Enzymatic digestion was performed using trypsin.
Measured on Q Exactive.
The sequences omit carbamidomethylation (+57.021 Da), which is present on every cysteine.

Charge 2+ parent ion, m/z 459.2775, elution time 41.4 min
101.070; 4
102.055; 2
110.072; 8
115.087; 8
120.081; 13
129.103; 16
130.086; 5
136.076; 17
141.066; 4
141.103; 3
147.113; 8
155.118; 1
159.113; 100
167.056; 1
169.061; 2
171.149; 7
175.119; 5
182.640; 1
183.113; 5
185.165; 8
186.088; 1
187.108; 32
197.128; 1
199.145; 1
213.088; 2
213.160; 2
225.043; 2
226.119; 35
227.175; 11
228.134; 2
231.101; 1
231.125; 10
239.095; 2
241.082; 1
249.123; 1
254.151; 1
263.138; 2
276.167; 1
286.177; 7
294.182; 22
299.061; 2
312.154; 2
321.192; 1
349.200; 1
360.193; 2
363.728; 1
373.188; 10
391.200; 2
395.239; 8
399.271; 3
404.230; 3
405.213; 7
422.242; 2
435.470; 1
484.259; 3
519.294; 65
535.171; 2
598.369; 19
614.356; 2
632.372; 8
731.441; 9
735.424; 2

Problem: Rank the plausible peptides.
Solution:
1. SVVLPQFK - firm, 99%

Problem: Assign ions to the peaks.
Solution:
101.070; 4 Imm-Q
102.055; 2 none
110.072; 8 none
115.087; 8 none
120.081; 13 Imm-F
129.103; 16 y1-H2O
130.086; 5 y1-NH3
136.076; 17 none
141.066; 4 none
141.103; 3 none
147.113; 8 y1
155.118; 1 none
159.113; 100 a2
167.056; 1 none
169.061; 2 none
171.149; 7 int. VV-CO
175.119; 5 none
182.640; 1 none
183.113; 5 none
185.165; 8 int. VL-CO
186.088; 1 none
187.108; 32 b2
197.128; 1 none
199.145; 1 int. VV
213.088; 2 none
213.160; 2 int. VL
225.043; 2 none
226.119; 35 int. PQ
227.175; 11 none
228.134; 2 none
231.101; 1 none
231.125; 10 none
239.095; 2 none
241.082; 1 none
249.123; 1 none
254.151; 1 none
263.138; 2 none
276.167; 1 none
286.177; 7 b3
294.182; 22 y2
299.061; 2 none
312.154; 2 none
321.192; 1 none
349.200; 1 none
360.193; 2 none
363.728; 1 none
373.188; 10 int. PQF
391.200; 2 none
395.239; 8 none
399.271; 3 none
404.230; 3 y3-H2O
405.213; 7 y3-NH3
422.242; 2 y3
435.470; 1 none
484.259; 3 none
519.294; 65 y4
535.171; 2 none
598.369; 19 none
614.356; 2 none
632.372; 8 y5
731.441; 9 y6
735.424; 2 none

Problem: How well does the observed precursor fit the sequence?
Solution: Compared with the calculated m/z (459.2764), the error amounts to +2.4 ppm.

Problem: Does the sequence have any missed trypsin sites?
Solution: Missed sites: 0.